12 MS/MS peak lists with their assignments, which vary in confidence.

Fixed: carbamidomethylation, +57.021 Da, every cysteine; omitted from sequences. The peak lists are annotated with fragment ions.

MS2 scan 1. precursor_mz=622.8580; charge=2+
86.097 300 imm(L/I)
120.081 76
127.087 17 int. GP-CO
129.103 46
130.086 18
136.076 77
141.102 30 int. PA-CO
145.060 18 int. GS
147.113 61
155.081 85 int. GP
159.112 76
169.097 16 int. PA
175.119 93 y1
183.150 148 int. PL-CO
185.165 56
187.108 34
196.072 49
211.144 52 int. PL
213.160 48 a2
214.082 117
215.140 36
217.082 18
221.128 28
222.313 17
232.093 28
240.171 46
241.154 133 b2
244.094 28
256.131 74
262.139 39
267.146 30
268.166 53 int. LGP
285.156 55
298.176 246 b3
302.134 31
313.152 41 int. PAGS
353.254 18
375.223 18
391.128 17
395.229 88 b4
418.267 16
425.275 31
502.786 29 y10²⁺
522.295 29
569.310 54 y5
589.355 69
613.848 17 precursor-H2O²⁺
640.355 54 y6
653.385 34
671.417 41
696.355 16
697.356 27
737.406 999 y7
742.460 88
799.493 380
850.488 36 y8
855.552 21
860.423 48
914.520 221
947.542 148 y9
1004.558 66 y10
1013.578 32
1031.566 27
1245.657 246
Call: (+27.99)-VLGPLPAGSLHR, probability 85%
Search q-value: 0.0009 | Source protein: Uncharacterized protein (SMACR_05066, A0A8S8ZZA4) | Position in protein: 92-103

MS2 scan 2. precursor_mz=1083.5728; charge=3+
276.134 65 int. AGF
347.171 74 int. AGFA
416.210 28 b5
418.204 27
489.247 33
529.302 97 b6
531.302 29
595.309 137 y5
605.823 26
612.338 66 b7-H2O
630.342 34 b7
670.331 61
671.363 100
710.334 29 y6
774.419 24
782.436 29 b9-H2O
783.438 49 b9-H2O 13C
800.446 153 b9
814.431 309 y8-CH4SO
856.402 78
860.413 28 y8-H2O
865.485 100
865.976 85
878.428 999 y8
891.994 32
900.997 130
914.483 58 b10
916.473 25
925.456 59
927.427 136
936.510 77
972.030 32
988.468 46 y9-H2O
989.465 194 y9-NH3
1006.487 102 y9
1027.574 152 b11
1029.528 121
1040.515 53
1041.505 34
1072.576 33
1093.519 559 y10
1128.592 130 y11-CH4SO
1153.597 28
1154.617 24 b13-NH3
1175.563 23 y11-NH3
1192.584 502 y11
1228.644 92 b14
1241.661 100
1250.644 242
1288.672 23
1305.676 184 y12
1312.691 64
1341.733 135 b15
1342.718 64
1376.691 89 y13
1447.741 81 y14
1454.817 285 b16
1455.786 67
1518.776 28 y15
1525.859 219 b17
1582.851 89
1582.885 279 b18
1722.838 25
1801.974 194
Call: LSGSALTGINLGSGLIAGFAAAIVSQPADTM(+15.99)LSK selected as M+1, probability 90%
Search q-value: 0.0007 | Source protein: Mitochondrial phosphate carrier protein (SMACR_01187, A0A8S8ZVT5) | Position in protein: 212-245

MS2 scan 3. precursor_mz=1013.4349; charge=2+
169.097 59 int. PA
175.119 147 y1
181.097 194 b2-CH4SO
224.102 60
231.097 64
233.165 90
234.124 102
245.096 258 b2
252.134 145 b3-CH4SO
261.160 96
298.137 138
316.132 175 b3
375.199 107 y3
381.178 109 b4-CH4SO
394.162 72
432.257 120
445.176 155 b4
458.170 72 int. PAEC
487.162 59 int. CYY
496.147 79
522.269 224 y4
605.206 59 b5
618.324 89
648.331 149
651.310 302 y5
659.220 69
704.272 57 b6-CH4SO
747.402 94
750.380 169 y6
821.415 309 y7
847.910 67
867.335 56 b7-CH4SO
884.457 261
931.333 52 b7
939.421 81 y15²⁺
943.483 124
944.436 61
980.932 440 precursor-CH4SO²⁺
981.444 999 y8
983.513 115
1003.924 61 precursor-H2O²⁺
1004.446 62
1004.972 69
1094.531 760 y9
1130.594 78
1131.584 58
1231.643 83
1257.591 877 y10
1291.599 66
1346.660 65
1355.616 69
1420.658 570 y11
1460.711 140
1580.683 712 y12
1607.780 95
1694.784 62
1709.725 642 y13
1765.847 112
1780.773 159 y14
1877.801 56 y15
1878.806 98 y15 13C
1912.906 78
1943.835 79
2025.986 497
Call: M(+15.99)PAECYYLCAVEFAER selected as M+1, probability 99%
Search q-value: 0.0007 | Source protein: Peptide transporter PTR2 (SMACR_07567, A0A8S8ZVS7) | Position in protein: 68-83

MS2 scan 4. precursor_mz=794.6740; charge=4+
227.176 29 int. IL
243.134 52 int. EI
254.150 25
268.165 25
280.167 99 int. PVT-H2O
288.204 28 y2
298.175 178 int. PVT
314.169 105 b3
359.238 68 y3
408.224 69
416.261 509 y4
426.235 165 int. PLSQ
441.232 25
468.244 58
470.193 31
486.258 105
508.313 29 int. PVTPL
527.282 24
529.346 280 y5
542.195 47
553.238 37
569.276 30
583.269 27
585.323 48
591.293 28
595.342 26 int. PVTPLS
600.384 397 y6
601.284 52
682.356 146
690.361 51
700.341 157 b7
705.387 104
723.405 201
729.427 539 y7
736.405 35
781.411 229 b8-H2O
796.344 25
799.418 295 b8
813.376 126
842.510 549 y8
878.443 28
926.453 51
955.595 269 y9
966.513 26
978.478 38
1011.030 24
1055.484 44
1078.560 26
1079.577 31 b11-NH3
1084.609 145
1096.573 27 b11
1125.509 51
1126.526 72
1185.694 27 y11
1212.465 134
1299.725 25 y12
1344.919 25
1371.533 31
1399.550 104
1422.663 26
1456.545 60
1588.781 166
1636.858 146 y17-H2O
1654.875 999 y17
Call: DVVN(+0.98)GTLVPVTPLSQPGGGSNTEILEAIGAIR, probability 85%
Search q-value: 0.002 | Source protein: Transport protein USO1 (SMACR_09359, A0A8S8ZFR5) | Position in protein: 1027-1058

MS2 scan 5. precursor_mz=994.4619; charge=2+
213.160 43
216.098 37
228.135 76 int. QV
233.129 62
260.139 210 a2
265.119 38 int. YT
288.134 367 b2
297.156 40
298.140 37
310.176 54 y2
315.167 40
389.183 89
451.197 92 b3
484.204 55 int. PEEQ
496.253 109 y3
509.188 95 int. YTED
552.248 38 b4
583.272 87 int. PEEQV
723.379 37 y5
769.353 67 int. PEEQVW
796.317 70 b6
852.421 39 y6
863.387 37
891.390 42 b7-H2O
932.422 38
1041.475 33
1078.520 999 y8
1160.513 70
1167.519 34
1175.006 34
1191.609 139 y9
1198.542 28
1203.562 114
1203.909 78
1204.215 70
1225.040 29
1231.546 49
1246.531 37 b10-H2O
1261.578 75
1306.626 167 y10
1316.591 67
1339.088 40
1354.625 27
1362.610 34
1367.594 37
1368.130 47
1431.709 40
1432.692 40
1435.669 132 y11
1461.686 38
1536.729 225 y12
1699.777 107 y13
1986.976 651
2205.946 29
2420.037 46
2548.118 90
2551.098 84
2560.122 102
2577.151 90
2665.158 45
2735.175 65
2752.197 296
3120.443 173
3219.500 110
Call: TWYTEDIPEEQVWYK selected as M+1, probability 99%
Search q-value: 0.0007 | Source protein: Heterokaryon incompatibility domain-containing protein (SMACR_08522, A0A8S8ZHQ2) | Position in protein: 537-551

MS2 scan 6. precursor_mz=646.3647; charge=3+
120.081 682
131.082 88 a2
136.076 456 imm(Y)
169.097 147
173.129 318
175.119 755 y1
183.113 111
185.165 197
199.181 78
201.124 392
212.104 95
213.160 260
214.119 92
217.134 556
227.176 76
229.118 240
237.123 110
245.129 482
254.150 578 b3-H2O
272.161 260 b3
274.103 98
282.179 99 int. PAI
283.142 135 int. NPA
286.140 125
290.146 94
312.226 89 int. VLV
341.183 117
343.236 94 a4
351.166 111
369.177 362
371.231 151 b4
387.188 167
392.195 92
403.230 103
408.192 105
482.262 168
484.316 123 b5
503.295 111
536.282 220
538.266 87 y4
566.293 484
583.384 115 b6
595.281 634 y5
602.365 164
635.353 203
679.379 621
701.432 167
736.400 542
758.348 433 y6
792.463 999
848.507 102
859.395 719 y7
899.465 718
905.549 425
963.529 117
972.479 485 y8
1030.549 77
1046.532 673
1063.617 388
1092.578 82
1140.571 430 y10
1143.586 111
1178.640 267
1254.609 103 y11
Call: ASLVLVVNPAITYGAYER selected as M+1, probability 85%
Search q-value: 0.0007 | Source protein: Peroxisomal adenine nucleotide transporter 1 (SMACR_06500, A0A8S8ZFH8) | Position in protein: 185-202

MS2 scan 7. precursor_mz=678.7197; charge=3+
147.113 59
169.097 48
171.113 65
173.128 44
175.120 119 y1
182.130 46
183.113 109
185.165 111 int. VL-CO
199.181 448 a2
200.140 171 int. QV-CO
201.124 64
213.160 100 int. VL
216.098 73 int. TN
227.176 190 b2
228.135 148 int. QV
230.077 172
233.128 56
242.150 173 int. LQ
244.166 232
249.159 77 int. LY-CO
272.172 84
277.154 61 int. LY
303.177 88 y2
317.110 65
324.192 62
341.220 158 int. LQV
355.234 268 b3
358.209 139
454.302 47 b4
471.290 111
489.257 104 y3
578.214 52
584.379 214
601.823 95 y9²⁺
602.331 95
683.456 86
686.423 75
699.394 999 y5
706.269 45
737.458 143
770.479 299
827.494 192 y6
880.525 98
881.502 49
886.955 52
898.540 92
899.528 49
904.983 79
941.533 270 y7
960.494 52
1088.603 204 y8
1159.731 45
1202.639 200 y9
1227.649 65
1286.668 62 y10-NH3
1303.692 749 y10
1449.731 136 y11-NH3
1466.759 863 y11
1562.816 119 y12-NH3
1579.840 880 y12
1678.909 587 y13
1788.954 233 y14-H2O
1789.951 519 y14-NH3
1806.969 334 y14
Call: LLQVLYTNFNKPLWQR selected as M+1, probability 99%
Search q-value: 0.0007 | Source protein: GH16 domain-containing protein (SMACR_09536, A0A8S8ZFP8) | Position in protein: 355-370

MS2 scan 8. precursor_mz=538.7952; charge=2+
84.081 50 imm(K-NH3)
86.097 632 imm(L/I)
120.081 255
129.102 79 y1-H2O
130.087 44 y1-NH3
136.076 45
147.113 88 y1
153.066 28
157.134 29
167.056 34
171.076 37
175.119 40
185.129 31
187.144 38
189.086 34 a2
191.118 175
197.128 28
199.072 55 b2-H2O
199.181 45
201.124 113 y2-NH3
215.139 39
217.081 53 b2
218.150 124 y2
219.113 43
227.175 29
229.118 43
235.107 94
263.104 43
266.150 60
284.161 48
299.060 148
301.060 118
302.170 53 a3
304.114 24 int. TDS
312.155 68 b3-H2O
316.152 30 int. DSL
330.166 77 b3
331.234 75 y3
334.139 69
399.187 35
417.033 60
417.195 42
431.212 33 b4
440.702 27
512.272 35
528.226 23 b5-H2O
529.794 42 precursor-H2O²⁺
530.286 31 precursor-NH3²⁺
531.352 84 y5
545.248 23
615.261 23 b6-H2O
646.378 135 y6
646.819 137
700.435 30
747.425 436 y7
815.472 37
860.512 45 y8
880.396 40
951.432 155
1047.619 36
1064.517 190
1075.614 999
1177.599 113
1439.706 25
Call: (+27.99)-STLTDSLLAK, probability 70%; else S(+27.99)TLTDSLLAK, probability 15%; else ST(+27.99)LTDSLLAK, probability 5%
Source protein: Elongation factor 2 (SMACR_00852, A0A8S9A7J5) | Position in protein: 33-42

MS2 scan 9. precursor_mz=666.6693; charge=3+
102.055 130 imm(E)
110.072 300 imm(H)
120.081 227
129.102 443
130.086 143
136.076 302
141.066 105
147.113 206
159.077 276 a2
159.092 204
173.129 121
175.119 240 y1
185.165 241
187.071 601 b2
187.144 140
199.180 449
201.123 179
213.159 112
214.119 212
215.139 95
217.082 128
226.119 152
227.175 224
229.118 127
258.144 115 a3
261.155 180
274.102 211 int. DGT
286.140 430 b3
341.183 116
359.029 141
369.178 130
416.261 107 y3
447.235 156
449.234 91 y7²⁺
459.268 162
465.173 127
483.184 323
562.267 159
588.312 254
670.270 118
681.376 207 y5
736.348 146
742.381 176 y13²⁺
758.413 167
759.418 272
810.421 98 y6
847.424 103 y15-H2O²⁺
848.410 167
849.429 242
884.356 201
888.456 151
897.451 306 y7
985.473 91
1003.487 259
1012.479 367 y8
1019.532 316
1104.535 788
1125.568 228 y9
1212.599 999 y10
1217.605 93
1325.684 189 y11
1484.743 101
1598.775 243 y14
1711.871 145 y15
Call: GEVIDGTISLDSEHQLQR selected as M+1, probability 99%
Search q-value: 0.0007 | Source protein: Amino acid permease/ SLC12A domain-containing protein (SMACR_01411, A0A8S8ZWZ6) | Position in protein: 28-45

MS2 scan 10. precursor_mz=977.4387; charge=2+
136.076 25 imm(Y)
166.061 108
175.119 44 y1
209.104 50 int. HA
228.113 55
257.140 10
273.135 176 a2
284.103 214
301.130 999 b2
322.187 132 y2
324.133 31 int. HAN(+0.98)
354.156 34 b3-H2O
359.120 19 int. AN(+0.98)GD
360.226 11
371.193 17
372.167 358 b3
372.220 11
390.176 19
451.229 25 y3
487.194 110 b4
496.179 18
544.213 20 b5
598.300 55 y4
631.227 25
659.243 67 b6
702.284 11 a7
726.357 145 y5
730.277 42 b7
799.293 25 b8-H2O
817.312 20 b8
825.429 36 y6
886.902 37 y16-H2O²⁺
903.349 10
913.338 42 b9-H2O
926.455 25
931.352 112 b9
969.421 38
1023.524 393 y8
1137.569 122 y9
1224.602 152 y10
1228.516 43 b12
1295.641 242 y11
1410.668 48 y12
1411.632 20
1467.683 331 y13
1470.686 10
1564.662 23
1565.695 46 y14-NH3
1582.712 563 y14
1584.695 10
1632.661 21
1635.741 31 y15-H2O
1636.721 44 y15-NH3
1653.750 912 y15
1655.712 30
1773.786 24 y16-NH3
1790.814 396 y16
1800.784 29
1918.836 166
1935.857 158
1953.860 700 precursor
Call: YHAN(+0.98)GDASNPTVQFEFR, probability 99%
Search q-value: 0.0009 | Source protein: Major facilitator superfamily (MFS) profile domain-containing protein (SMACR_08038, A0A8S8ZRH2) | Position in protein: 244-260

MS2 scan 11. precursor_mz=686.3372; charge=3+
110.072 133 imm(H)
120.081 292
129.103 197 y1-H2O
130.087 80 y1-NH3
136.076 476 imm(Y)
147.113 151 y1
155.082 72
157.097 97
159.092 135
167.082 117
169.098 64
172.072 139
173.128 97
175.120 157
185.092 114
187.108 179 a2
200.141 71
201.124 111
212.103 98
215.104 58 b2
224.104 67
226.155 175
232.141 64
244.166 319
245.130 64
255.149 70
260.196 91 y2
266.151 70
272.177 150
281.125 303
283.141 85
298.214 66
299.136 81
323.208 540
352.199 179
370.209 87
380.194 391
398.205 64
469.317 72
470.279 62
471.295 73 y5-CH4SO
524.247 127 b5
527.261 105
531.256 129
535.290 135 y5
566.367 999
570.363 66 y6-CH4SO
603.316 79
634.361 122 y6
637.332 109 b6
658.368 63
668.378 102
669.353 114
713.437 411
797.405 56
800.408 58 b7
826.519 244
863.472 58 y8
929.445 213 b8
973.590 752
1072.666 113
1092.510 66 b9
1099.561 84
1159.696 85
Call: DVTAHIYEYTTQVGM(+15.99)AIK selected as M+1, probability 98%
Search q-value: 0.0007 | Source protein: Chitin synthase (SMACR_07828, A0A8S8ZTH5) | Position in protein: 301-318

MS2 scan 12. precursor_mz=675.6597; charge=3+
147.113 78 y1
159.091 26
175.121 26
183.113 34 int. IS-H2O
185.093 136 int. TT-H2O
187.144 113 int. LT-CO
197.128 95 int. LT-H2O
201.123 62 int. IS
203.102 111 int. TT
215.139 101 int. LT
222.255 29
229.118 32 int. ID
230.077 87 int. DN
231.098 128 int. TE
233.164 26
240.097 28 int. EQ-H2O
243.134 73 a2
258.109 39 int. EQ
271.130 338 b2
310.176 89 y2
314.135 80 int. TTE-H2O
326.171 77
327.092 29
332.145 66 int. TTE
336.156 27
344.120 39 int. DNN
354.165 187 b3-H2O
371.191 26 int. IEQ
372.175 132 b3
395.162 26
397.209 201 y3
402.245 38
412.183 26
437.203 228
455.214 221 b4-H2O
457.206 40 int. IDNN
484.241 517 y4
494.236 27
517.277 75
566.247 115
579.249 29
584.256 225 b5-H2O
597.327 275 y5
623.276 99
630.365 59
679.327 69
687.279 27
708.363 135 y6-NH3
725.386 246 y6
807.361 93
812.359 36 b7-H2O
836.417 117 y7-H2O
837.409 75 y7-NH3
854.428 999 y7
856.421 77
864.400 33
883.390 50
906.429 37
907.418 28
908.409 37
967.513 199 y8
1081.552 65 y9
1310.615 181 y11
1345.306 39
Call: (+27.99)-ELTTEIDNNIEQISSYK, probability 80%; else ELT(+27.99)TEIDNNIEQISSYK, probability 5%
Source protein: Keratin, type I cytoskeletal 10 (KRT10, P13645) | Position in protein: 346-362

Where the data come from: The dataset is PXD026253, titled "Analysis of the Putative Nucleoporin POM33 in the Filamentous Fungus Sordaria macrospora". The sample originates from Sordaria macrospora. Proteolytic enzyme: trypsin. The data come from Q Exactive HF. Fragment peaks have been charge-reduced to 1+ wherever their charge could be determined.